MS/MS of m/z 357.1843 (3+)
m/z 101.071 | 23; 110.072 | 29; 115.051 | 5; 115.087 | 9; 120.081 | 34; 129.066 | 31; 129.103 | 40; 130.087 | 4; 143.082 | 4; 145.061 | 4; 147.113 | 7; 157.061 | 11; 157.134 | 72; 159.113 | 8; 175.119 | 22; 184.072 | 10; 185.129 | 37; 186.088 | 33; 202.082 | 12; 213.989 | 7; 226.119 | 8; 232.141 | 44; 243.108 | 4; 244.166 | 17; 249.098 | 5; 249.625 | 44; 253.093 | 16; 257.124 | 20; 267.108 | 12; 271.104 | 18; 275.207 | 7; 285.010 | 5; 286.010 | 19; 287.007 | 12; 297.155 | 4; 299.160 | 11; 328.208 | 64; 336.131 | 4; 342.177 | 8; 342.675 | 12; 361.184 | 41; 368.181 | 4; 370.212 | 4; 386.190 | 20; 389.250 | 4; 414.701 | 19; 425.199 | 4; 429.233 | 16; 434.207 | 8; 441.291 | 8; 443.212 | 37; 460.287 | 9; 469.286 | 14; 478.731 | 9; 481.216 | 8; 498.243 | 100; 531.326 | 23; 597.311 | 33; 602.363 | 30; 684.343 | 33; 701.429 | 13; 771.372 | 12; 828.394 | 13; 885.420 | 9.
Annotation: y1 +R (175.119); y2 +G (232.141); y3 +E (361.184); y4 +H (498.243); y4++ (249.625); y5 +V (597.311); y5++ (299.160); y6 +S (684.343); y6++ (342.675); y7 +S (771.372); y7++ (386.190); y8 +G (828.394); y8++ (414.701); y9 +G (885.420); y9++ (443.212); y10++ +A (478.731); b2 +LA (185.129); y4-NH3 (481.216); y9-H2O++ (434.207); a2 (157.134); int(AG-CO) (101.071); int(GG) (115.051); int(AG) (129.066); int(GS) (145.061); int(GGS-H2O) (184.072); int(AGG) (186.088); int(GGS) (202.082); int(HE-H2O) (249.098); int(HE) (267.108); H immonium (110.072)
Best hit: LAGGSSVHEGR - 99%
PTMs: none
Precursor mass error: -0.1 ppm
Cleavages seen: 10 of 10
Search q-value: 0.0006
Source protein: Neurotrypsin (PRSS12, P56730)
Residues: 282-292
Species: Homo sapiens
Neutral mass: 1068.531 Da
Probably mixed in: IAGQVAAANKK (3+, m/z 357.55): y1 (147.113); y2 (275.207); b4 (370.212); y3 (389.250); y4 (460.287); y5 (531.326); y6 (602.363); y7 (701.429)

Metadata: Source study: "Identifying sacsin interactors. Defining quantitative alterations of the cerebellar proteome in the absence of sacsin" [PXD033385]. Species listed for the study: Homo sapiens and Mus musculus. The protein sample was treated with trypsin for digestion. Spectra were acquired by HCD fragmentation.